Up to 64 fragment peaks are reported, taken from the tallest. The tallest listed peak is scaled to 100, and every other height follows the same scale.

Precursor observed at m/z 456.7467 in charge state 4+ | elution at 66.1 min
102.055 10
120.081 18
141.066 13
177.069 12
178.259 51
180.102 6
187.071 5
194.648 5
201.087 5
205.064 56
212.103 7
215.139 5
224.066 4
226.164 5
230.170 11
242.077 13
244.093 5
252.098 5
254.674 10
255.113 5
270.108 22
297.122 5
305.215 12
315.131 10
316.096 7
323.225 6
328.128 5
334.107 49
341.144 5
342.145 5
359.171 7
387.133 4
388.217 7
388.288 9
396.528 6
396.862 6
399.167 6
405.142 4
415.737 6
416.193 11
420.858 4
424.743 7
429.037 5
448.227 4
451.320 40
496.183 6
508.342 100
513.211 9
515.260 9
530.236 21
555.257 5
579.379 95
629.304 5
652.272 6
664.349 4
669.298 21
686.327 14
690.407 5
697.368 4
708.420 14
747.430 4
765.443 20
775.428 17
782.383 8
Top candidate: NPFGNVGLLM[+15.9949]GEAGK[+304.2071], 99%
Calculated monoisotopic mass: 1822.9572 Da
Error: +0.3 ppm
Intensity explained: 70%
Residues the ladder does not order: N1-P2, L8-M10
Annotated peaks: [(508.342, "y2"), (579.379, "y3"), (205.064, "internal M[+15.9949]G"), (334.107, "internal M[+15.9949]GE"), (451.320, "y1"), (530.236, "b5"), (669.298, "b7-NH3"), (765.443, "y5"), (120.081, "imm F"), (686.327, "b7"), (708.420, "y4"), (177.069, "internal M[+15.9949]G-CO"), (305.215, "whole tag"), (416.193, "b4"), (254.674, "y2^2"), (315.131, "internal GEAG"), (102.055, "imm E"), (515.260, "internal PFGNV"), (513.211, "b5-NH3"), (782.383, "b8-NH3"), (212.103, "b2"), (359.171, "b3"), (316.096, "internal M[+15.9949]GE-H2O"), (399.167, "b4-NH3"), (342.145, "b3-NH3"), (201.087, "internal EA"), (226.164, "y1^2"), (187.071, "internal GE"), (690.407, "y4-H2O"), (629.304, "b6"), (747.430, "y5-H2O"), (448.227, "y6-NH3^2"), (405.142, "internal M[+15.9949]GEA")]

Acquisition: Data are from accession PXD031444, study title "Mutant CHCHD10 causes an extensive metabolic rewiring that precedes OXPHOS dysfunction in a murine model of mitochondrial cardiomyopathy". The sample was prepared from Mus musculus. For digestion, trypsin was used. MS instrument: Orbitrap Fusion Lumos | fragmentation: HCD.